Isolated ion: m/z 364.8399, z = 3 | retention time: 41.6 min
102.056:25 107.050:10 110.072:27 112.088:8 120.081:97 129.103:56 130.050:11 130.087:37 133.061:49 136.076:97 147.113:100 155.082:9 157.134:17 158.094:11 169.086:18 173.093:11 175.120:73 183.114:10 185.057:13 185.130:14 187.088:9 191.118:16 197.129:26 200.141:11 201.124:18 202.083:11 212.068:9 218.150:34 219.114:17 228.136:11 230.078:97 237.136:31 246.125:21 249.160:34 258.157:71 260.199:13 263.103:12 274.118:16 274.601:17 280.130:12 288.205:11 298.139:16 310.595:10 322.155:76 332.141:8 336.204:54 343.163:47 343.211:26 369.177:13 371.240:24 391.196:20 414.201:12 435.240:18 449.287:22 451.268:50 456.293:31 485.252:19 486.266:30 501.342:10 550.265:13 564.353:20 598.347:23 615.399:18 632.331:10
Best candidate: DNLAEDIM[+15.9949]R [99%]
Modifications: oxidation on M8; Formula: C43H73N13O18S; Monoisotopic mass: 1091.4917 Da; Matched intensity: 30%; Bond coverage: 7 of 8; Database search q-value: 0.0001; Protein match: Vimentin (VIM, P08670); Location: 176-184; Protein's organism: Homo sapiens
Peak assignments: imm(E) (102.056), imm(R-NH3) (112.088), y1-NH3 (158.094), y1 (175.120), a2 (202.083), b2-H2O (212.068), b2 (230.078), y2-CH4SO (258.157), y2 (322.155), b3 (343.163), y3-CH4SO (371.240), b4 (414.201), y3 (435.240), y4-CH4SO (486.266), y4 (550.265)

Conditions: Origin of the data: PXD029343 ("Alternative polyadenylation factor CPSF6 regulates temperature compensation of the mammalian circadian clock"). Taxon: Homo sapiens. Conditions of this sample: strain: U-2 OS; material: cells. The protease used was trypsin. Run on Q Exactive HF, fragmented with HCD.